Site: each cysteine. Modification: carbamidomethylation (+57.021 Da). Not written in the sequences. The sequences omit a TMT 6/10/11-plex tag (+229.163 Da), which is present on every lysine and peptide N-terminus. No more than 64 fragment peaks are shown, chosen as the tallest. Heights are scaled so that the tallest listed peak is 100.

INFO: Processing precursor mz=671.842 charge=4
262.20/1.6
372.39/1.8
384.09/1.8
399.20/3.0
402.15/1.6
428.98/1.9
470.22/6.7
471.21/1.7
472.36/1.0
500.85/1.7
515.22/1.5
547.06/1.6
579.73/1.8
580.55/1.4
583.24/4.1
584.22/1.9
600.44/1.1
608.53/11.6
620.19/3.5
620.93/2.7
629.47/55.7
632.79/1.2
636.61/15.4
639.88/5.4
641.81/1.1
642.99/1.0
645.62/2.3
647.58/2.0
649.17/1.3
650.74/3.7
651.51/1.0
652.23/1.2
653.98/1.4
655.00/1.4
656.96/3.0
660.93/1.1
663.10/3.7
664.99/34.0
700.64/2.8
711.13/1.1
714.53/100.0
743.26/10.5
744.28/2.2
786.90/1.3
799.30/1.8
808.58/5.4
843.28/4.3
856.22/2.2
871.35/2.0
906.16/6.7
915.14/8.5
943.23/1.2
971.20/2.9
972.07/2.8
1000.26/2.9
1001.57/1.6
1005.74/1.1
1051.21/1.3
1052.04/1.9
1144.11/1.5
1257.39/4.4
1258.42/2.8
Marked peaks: 399.20 is y3, 470.22 is y4, 583.24 is y5, 743.26 is y6, 856.22 is y7, 1000.26 is y9, 1257.39 is y11, 629.47 is y11²⁺, 608.53 is b10²⁺, 664.99 is b11²⁺, 714.53 is b12²⁺, 871.35 is b15²⁺, 915.14 is b16²⁺, 620.19 is y11-H2O²⁺, 471.21 is y4 M+1, 584.22 is y5 M+1, 744.28 is y6 M+1, 1258.42 is y11 M+1
Proposed sequence: TTDRSPAAEGLVPCGSLCIAHSR
Confidence: 99%
Mods: only the fixed ones
Chemical formula: C108[13C]4H187N34[15N]O37S2
Calculated mass: 2683.3373 Da
Intensity explained: 71%
Species: Mus musculus

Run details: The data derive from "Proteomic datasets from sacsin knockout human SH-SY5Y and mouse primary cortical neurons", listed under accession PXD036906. organism=Mus musculus. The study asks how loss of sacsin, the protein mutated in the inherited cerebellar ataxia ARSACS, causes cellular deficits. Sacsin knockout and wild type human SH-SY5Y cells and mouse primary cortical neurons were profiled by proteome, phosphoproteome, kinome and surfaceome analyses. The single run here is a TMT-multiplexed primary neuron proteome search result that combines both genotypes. Proteins were cut into peptides with trypsin. Fragmentation was done with CID. MS2 resolution: low (0.5 m/z tolerance).